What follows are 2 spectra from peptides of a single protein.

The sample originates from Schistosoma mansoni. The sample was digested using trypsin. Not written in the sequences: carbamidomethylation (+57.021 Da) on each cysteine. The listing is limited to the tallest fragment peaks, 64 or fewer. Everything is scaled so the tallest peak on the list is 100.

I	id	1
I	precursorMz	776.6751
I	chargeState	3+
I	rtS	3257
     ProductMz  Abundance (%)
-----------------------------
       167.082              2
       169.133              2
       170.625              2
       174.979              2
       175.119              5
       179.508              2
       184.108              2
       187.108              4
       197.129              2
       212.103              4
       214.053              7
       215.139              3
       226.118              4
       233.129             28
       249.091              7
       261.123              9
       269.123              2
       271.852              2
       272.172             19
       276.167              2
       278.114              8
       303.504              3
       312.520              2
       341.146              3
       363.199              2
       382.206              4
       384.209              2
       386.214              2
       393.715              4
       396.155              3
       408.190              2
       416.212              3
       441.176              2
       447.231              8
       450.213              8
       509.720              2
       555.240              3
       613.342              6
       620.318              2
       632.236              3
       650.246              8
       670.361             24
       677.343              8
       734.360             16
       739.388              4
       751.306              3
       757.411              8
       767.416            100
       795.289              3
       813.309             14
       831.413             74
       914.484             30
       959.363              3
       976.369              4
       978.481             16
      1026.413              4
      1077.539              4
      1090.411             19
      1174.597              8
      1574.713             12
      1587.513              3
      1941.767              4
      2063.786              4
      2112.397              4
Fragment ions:
175.119  y1 +R
450.213  y4 +GM(ox)A
620.318  y6 +GI
677.343  y7 +G
734.360  y8 +G
831.413  y9 +P
416.212  y9++
978.481  y10 +F
249.091  b2 +TM(ox)
650.246  b6
813.309  b7 +Y
976.369  b8 +Y
1090.411  b9 +N
386.214  y4-CH4SO
613.342  y7-CH4SO
670.361  y8-CH4SO
767.416  y9-CH4SO
384.209  y9-CH4SO++
914.484  y10-CH4SO
1174.597  y12-CH4SO
632.236  b6-H2O
795.289  b7-H2O
1026.413  b9-CH4SO
212.103  internal PGG
269.123  internal PGGG
382.206  internal PGGGI
408.190  internal PYF
441.176  internal YYN
Hits:
1. TM(ox)SEGQYYNPYFPGGGIGM(ox)AR	near certain, 99%

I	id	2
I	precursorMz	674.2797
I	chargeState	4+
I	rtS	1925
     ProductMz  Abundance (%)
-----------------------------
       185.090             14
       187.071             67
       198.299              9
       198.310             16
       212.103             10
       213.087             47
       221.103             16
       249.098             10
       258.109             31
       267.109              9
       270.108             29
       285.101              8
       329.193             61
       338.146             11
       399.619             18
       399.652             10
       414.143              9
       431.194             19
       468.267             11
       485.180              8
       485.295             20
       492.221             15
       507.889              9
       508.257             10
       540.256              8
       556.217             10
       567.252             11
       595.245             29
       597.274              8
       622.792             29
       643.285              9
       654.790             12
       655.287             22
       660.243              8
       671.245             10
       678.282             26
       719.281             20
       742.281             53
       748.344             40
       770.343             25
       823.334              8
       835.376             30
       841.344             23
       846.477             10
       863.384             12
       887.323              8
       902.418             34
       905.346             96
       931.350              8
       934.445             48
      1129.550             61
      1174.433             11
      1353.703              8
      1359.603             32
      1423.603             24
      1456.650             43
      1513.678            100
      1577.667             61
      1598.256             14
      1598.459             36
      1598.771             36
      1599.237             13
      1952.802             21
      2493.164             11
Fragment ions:
329.193  y3 +PGR
485.295  y4 +R
540.256  y9++
597.274  y10++ +N
654.790  y11++ +D
1423.603  y12 +D
1577.667  y14 +GP
1952.802  y17 +YPD
187.071  b2 +AD
258.109  b3 +A
595.245  b6 +AEH
742.281  b7 +M(ox)
905.346  b8 +Y
1174.433  b11 +PDG
468.267  y4-NH3
508.257  y9-CH4SO++
1129.550  y10-CH4SO
622.792  y11-CH4SO++
1359.603  y12-CH4SO
1456.650  y13-CH4SO
1513.678  y14-CH4SO
678.282  b7-CH4SO
841.344  b8-CH4SO
887.323  b8-H2O
567.252  a6
270.108  internal PDG
338.146  internal AEH
414.143  internal EHM(ox)
485.180  internal AEHM(ox)
Hits:
1. ADAAEHM(ox)YPDGPDDNGNM(ox)FERPGR	near certain, 99%

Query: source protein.
Cytochrome C1, putative (G4LZ24).

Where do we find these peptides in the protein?
ADAAEHMYPDGPDDNGNMFERPGR (113-136), TMSEGQYYNPYFPGGGIGMAR (192-212).

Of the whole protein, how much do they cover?
15% of the protein: 45 of 296 residues.